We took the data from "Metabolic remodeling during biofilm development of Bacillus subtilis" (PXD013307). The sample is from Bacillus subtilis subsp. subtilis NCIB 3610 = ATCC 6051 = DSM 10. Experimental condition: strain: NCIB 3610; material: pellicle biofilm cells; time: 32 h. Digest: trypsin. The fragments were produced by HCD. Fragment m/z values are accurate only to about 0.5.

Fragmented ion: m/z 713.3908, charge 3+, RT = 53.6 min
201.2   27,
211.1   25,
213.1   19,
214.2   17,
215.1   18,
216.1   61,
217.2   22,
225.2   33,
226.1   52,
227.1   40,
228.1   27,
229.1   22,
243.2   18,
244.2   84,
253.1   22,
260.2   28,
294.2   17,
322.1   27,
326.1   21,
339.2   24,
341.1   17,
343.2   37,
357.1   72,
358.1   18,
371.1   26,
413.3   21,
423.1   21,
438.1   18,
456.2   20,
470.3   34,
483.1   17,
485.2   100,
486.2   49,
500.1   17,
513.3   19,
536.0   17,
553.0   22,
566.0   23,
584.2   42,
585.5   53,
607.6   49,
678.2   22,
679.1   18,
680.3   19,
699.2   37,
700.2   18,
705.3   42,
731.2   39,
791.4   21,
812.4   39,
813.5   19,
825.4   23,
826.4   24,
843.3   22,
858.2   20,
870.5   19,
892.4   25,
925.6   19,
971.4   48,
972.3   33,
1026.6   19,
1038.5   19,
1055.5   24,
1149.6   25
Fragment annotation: 485.2 y4, 585.5 b4, 607.6 b9(2+), 971.4 b7, 584.2 y5 or y10(2+), 812.4 y7, 343.2 b2, 699.2 y6, 972.3 b7 13C, 260.2 y2, 371.1 y3-NH3, 826.4 b6-NH3, 825.4 b6-H2O, 843.3 b6, 326.1 b2-NH3, 456.2 b3, 925.6 y8, 813.5 y7 13C, 243.2 y2-NH3 or y4(2+), 700.2 y6 13C
Call: RWLEEEQIEILDVPQLK
How sure: 99%
Other candidates: n/a
Monoisotopic mass: 2137.1419 Da | Precursor mass error: +4.0 ppm | Matched intensity: 36% | Bonds covered: 10 of 16 | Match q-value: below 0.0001 | From protein: N-acetylcysteine deacetylase (scmP, P54955) | Residues: 36-52 | Species: Bacillus subtilis | Precursor neutral mass: 2137.151 Da | Order taken from the database: R1-W2, I8-E9, D12-V13, P14-Q15, L16-K17